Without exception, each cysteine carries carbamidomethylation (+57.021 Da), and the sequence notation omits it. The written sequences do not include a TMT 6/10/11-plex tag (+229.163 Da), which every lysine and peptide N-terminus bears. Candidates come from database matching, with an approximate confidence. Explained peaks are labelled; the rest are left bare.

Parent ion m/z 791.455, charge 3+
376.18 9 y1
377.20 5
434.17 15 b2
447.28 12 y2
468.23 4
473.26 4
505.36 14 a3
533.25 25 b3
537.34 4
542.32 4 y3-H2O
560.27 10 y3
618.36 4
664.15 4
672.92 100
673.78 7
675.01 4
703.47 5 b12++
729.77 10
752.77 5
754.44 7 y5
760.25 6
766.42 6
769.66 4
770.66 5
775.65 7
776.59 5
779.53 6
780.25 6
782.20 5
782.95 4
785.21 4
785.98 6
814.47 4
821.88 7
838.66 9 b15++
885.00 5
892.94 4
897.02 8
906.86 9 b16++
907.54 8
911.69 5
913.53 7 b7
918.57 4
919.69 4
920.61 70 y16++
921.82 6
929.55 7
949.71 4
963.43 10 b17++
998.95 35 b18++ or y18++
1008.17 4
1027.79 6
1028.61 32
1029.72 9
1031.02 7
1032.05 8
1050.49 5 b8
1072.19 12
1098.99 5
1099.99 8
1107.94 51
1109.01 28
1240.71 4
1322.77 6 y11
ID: FGVPVIADGGIQNVGHIAK with a sodium ion in place of a proton (+21.982 Da); the site is not settled (high)
Protein match: Inosine-5'-monophosphate dehydrogenase 2 (IMPDH2, P12268) | Species: Homo sapiens

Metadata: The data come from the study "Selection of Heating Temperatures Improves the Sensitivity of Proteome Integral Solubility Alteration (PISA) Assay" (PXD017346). Sample organism: Homo sapiens. The sample: material: cell line lysate. Digested with trypsin. Recorded with CID fragmentation (instrument: Orbitrap Fusion). MS2 resolution: low (0.5 m/z tolerance).